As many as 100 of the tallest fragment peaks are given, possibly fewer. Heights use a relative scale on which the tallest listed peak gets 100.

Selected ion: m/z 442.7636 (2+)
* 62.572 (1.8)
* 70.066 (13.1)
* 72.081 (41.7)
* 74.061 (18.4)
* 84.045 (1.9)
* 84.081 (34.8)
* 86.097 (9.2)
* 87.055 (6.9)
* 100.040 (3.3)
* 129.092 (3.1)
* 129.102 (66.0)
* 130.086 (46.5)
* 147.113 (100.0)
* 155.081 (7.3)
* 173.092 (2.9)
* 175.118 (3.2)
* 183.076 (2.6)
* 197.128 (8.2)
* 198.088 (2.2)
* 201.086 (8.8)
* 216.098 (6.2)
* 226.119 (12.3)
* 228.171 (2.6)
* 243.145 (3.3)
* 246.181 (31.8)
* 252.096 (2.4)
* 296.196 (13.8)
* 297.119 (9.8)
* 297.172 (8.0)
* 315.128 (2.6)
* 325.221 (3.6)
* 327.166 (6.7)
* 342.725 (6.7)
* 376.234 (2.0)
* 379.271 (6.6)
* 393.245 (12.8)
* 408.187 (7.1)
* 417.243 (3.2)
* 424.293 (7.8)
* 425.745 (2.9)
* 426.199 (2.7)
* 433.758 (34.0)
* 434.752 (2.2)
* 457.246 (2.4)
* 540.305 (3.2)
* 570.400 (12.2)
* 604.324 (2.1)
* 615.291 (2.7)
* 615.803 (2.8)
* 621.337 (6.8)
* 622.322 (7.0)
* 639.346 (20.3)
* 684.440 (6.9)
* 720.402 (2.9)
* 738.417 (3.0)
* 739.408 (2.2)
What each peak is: 70.066 is immonium P | 72.081 is immonium V | 74.061 is immonium T | 84.081 is immonium K-NH3 | 87.055 is immonium N | 100.040 is b1+ | 129.102 is y1-H2O+ | 130.086 is y1-NH3+ | 147.113 is y1+ | 173.092 is a2+ | 183.076 is b2-H2O+ | 197.128 is internal PV | 198.088 is internal TN-H2O | 201.086 is b2+ | 216.098 is internal TN | 228.171 is y2-H2O+ | 243.145 is internal NK | 246.181 is y2+ | 296.196 is internal PVV | 297.119 is b3-H2O+ | 315.128 is b3+ | 325.221 is internal KPV | 342.725 is y6++ | 393.245 is y7++ | 424.293 is y4-H2O+ | 426.199 is b4-NH3+ | 433.758 is precursor-H2O++ | 570.400 is y5+ | 621.337 is b6-H2O+ | 622.322 is b6-NH3+ | 639.346 is b6+ | 684.440 is y6+ | 720.402 is b7-H2O+ | 738.417 is b7+
Best match: (ac)-GTNKPVVK 99%
Mods: acetylation on the N-terminus; Theoretical neutral mass: 883.5127 Da; Precursor error: -0.1 ppm; Bonds covered: 5 of 7; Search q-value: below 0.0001; From protein: Aldehyde dehydrogenase domain-containing protein (A0A7M7QWC3); Neutral mass: 883.513 Da; Order not fixed by the main ion series: K4-V6

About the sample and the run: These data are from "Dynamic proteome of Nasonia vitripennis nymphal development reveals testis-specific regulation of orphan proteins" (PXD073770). The sample comes from Nasonia vitripennis. The digesting enzyme was trypsin. The instrument in this experiment was Q Exactive HF.